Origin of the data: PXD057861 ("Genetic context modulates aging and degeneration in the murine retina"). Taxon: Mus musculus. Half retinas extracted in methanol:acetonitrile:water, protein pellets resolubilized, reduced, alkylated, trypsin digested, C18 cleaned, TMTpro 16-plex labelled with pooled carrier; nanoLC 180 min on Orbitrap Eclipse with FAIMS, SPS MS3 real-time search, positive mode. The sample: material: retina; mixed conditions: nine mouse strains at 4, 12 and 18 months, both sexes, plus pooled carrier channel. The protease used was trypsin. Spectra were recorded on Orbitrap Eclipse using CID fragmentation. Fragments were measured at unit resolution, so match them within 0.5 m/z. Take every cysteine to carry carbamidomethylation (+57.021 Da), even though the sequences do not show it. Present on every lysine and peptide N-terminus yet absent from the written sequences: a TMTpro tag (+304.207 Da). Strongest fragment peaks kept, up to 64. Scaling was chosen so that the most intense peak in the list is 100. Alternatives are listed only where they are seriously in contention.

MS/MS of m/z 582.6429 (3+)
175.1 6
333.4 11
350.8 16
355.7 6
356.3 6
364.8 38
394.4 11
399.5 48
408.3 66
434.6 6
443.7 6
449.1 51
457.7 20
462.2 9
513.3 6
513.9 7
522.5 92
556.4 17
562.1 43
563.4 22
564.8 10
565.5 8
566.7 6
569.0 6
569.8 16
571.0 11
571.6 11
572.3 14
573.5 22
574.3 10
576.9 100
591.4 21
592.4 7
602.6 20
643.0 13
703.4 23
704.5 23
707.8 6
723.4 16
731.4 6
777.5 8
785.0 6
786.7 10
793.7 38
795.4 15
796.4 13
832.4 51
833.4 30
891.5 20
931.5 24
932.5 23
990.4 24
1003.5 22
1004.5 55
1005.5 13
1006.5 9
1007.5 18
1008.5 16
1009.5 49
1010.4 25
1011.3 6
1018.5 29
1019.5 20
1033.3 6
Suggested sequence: QGTHSVEIQEASR
Conf.: very high, 99%
Theoretical neutral mass: 1744.9029 Da
Error: +2.3 ppm
Explained intensity: 43%
Cleavages seen: 7 of 12
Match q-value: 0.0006
Measured neutral mass: 1744.907 Da
Order taken from the database: Q1-T3, I8-Q9, E10-S12
Ion assignments:
y1: 175.1
b4^2: 364.8
b5^2: 408.3
y4: 462.2
b7-H2O^2: 513.3
b7^2: 522.5
a3: 563.4
y5-H2O: 572.3
parent-H2O^3: 576.9
b3: 591.4
b3 M+1: 592.4
b9^2: 643.0
y6: 703.4
b12-H2O^2: 777.5
b12^2: 786.7
y7: 832.4
y7 M+1: 833.4
y8: 931.5
y9: 1018.5
y9 M+1: 1019.5